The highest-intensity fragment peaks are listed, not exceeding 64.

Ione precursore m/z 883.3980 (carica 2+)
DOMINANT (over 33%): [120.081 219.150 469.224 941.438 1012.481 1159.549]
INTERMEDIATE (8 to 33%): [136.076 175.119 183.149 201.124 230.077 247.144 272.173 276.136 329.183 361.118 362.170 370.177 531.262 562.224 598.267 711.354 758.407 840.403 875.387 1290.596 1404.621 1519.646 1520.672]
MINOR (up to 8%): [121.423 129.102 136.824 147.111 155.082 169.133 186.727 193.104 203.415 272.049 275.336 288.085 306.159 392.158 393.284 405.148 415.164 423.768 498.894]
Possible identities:
- FVDGGMFATELEYMR, 0.99
Modifications: none; Molecular formula: C79H116N18O24S2; Monoisotopic mass: 1764.7851 Da; Precursor error: -2.1 ppm; Share of listed intensity explained: 75%; Bond coverage: 12 of 14; Protein match: Phosphoinositide 3-kinase regulatory subunit 4 (PIK3R4, Q99570); Location: 202-216; Precursor neutral mass: 1764.781 Da; Residues the ladder does not order: F1-V2
Marked peaks: 120.081 [imm(F)], 136.076 [imm(Y)], 175.119 [y1], 219.150 [a2], 230.077 [int DGG], 247.144 [b2], 306.159 [y2], 361.118 [int DGGM], 362.170 [b3], 469.224 [y3], 598.267 [y4], 711.354 [y5], 840.403 [y6], 941.438 [y7], 1012.481 [y8], 1159.549 [y9], 1290.596 [y10], 1404.621 [y12], 1519.646 [y13]

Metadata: Sample organism: Homo sapiens. Digestion: trypsin. Peptide fragmentation: HCD.